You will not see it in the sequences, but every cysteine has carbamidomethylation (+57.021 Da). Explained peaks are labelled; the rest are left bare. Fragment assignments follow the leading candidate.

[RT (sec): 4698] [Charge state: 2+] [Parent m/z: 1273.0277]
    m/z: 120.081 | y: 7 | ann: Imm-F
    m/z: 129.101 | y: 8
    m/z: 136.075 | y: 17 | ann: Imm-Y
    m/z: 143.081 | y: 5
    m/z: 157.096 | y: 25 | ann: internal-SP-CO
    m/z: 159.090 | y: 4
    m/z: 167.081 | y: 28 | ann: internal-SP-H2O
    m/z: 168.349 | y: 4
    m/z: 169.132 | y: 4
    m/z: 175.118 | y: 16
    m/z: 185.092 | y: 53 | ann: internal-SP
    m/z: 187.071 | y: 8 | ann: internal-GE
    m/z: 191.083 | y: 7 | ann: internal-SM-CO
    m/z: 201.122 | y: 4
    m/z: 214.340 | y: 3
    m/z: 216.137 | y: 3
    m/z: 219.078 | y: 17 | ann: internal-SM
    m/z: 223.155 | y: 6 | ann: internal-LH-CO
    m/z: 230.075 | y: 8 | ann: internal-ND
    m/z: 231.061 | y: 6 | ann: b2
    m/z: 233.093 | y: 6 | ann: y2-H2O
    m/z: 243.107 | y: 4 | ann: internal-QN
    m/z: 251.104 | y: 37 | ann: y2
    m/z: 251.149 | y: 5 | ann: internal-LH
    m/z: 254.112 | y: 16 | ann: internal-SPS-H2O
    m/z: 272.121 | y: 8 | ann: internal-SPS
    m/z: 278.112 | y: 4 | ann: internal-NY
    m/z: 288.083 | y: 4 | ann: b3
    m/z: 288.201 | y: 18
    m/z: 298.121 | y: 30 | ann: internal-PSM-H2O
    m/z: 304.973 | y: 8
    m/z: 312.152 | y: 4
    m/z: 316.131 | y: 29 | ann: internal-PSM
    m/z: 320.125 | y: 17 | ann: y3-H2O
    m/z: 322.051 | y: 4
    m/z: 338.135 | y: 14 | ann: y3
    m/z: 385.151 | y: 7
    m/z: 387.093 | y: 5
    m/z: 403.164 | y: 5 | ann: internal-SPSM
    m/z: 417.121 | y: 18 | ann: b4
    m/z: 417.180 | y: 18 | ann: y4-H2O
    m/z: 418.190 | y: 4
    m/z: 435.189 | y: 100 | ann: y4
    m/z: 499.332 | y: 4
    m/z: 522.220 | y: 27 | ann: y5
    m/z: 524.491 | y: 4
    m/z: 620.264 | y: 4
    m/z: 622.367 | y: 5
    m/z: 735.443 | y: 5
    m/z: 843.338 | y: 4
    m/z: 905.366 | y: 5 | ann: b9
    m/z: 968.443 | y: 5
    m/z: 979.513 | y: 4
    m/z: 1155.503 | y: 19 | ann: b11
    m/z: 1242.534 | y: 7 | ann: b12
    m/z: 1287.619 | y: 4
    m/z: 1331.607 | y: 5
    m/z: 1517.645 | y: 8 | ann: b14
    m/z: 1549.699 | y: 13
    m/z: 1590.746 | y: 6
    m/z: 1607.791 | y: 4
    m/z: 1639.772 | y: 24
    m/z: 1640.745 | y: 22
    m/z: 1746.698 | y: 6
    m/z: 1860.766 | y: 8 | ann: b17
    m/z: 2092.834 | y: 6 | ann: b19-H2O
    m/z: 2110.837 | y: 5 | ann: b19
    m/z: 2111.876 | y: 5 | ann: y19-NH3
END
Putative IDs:
- DDGELGGNFLHSFQNDNYSPSMT (prob. 99%)
PTMs: none
Chemical formula: C108H153N29O41S
Monoisotopic mass: 2544.0499 Da
Matched intensity: 73%
Protein match: Single-stranded DNA-binding protein 3 (Ssbp3, Q9D032)
Protein's organism: Mus musculus
Termini: one end was not made by the enzyme

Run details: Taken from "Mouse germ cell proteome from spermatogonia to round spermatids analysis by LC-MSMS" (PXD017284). Organism(s): Mus musculus. The sample: material: male germ cells; fraction: fraction 1. Cleavage enzyme: trypsin. Instrument: Q Exactive HF, HCD.